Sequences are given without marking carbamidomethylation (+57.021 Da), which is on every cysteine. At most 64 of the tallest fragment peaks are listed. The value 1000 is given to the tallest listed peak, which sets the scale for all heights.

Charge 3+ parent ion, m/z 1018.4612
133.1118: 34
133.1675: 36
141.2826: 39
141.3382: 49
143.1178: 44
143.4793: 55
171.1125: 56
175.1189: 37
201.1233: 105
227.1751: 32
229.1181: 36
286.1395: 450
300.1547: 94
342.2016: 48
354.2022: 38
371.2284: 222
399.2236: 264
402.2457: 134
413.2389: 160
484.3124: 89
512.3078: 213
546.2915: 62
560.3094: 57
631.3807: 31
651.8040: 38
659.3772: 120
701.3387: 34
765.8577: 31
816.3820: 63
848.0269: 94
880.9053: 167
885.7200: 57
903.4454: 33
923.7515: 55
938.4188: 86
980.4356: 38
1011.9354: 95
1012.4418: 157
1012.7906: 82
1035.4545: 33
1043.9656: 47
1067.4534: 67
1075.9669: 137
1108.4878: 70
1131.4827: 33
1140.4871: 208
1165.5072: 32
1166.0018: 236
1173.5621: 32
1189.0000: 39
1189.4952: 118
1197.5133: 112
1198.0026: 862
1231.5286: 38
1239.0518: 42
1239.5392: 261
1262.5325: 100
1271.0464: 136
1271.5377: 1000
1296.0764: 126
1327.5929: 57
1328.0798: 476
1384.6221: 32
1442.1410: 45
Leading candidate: VADILFN[Deamidated]EQM[Oxidation]DETEVEERNEQDVQR, very strong
Mods: deamidation on N7 and oxidation on M10 | Chemical formula: C125H197N35O52S | Monoisotopic mass: 3052.3568 Da | Matched intensity: 83% | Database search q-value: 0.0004 | Source protein: Condensin complex subunit dpy-26 (dpy-26, G5EGE9) | Residues: 685-709 | Taxon: Caenorhabditis elegans | Precursor neutral mass: 3052.362 Da
Assigned peaks: 143.1178 [a(2)], 171.1125 [b(2)], 175.1189 [y(1)], 201.1233 [DI-CO internal], 227.1751 [IL internal], 229.1181 [DI internal], 286.1395 [b(3)], 300.1547 [ADI internal], 342.2016 [DIL internal], 371.2284 [a(4)], 399.2236 [b(4)], 402.2457 [y(3)], 413.2389 [ADIL internal], 484.3124 [a(5)], 512.3078 [b(5)], 631.3807 [a(6)], 651.8040 [y(10)²⁺], 659.3772 [b(6)], 701.3387 [y(11)²⁺], 765.8577 [y(12)²⁺], 816.3820 [y(13)²⁺], 880.9053 [y(14)²⁺], 903.4454 [b(8)], 938.4188 [y(15)²⁺], 1011.9354 [y(16)²⁺], 1012.4418 [y(16)²⁺+i], 1012.7906 [prec-NH3³⁺], 1043.9656 [y(17)-CH4SO²⁺], 1067.4534 [y(17)-NH3²⁺], 1075.9669 [y(17)²⁺], 1166.0018 [y(19)-CH4SO²⁺], 1173.5621 [y(9)], 1189.0000 [y(19)-H2O²⁺], 1189.4952 [y(19)-NH3²⁺], 1198.0026 [y(19)²⁺], 1239.5392 [y(20)-CH4SO²⁺], 1262.5325 [y(20)-H2O²⁺], 1271.5377 [y(20)²⁺], 1296.0764 [y(21)-CH4SO²⁺], 1328.0798 [y(21)²⁺], 1384.6221 [y(22)²⁺], 1442.1410 [y(23)²⁺]

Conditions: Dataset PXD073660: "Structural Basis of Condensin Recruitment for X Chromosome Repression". The sample under study is from Caenorhabditis elegans. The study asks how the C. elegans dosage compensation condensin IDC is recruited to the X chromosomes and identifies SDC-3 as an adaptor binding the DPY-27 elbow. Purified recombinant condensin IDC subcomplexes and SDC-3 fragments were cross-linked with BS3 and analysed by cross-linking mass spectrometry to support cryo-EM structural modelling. Experimental condition: treatment: BS3 cross-linking; dose: 0.5 mM BS3; extract: in-gel trypsin digest of cross-linked bands. Cleavage enzyme: trypsin. Instrument of acquisition: Orbitrap Ascend.